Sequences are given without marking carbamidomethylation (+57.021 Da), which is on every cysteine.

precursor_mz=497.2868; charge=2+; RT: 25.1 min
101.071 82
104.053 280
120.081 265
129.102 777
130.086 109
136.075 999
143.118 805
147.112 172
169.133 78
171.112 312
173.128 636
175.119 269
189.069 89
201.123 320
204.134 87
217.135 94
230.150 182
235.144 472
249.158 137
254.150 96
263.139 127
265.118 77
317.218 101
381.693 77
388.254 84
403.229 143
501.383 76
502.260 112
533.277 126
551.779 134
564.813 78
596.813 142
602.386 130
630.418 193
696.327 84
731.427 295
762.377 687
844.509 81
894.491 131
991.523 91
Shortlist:
  VYETLAGIK | near certain, 99%
Formula: C46H76N10O14
Theoretical neutral mass: 992.5542 Da
Intensity explained: 37%
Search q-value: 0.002
Neutral mass: 992.559 Da
Order not shown by the fragments: T4-L5, G7-I8
What each peak is: 147.112 -> y1 +K; 317.218 -> y3 +GI; 388.254 -> y4 +A; 602.386 -> y6 +TL; 731.427 -> y7 +E; 894.491 -> y8 +Y; 263.139 -> b2 +VY; 129.102 -> y1-H2O; 130.086 -> y1-NH3; 235.144 -> a2; 136.075 -> Y immonium

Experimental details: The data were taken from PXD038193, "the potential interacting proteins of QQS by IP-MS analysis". Biological source: Arabidopsis thaliana. Sample details: material: anthers; time: flower stage 12-15; genotype: QQS overexpression (35S:QQS-GFP); extract: anti-GFP immunoprecipitation. The protein sample was treated with trypsin for digestion. Acquisition: HCD on LTQ.